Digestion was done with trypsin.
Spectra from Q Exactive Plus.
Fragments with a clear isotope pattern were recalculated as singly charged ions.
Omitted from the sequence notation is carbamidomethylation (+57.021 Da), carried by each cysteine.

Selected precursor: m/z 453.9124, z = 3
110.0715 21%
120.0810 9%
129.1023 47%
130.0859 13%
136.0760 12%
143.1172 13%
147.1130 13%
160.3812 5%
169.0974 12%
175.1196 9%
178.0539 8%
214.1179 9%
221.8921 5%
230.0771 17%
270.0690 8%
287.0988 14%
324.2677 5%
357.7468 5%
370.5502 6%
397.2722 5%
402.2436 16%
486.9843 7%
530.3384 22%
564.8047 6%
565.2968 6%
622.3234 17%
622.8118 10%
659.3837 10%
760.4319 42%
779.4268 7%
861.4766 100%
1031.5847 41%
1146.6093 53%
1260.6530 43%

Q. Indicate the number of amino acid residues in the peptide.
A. Its length is 12 residues.

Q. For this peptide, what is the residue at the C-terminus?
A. R = arginine.

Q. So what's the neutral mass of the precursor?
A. Using (m/z − 1.00728) × 3, the mass is 1358.715 Da.

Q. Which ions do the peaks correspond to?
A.
- 175.1196: y(1) +R
- 402.2436: y(3) +LN
- 530.3384: y(4) +K
- 659.3837: y(5) +E
- 760.4319: y(6) +T
- 861.4766: y(7) +T
- 1031.5847: y(9) +GL
- 1146.6093: y(10) +D
- 1260.6530: y(11) +N
- 214.1179: b(2) +VN
- 564.8047: y(10)-H2O++
- 565.2968: y(10)-NH3++
- 622.3234: y(11)-NH3++
- 230.0771: int. ND
- 287.0988: int. NDG

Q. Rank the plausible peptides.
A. VNDGLTTEKLNR, very strong, 99%

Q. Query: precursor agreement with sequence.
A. 0.0 ppm, based on a calculated m/z of 453.9124.

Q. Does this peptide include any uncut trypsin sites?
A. Cleavage was missed after K9, for a total of 1.

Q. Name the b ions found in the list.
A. b2.